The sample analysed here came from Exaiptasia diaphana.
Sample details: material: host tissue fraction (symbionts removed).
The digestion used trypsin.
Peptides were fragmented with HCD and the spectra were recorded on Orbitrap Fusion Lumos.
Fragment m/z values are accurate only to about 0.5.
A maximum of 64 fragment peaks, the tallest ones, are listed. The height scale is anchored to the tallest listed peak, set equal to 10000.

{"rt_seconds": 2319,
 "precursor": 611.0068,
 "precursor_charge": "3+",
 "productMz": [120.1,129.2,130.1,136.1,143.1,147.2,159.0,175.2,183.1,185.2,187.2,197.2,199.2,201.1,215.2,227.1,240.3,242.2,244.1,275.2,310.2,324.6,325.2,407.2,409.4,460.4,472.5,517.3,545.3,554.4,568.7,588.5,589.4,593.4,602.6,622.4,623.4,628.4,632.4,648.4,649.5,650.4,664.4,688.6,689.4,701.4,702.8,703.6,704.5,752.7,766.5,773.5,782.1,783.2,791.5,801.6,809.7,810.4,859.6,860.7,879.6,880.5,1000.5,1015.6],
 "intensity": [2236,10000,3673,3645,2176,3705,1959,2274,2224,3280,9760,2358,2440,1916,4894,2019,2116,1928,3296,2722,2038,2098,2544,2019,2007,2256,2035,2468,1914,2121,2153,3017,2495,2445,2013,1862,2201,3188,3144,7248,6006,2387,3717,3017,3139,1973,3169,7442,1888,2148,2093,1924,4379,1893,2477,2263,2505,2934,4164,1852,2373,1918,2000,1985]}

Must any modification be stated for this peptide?
None to report.

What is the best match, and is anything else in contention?
  LTLVKEESDIDALEKK (0.99)

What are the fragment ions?
129.2 (y1-H2O), 147.2 (y1), 187.2 (a2), 197.2 (b2-H2O), 215.2 (b2), 275.2 (y2), 310.2 (b3-H2O), 407.2 (b7^2+), 517.3 (y4), 588.5 (y5), 622.4 (b11^2+), 702.8 (y12^2+), 703.6 (y6), 704.5 (y6 13C), 752.7 (y13^2+), 859.6 (y15^2+), 1000.5 (y9-H2O), 1015.6 (b9)

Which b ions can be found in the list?
b2, b7, b9 and b11.

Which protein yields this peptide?
NADH dehydrogenase [ubiquinone] 1 alpha subcomplex subunit 5 (A0A913XGW8), residues 56 to 71.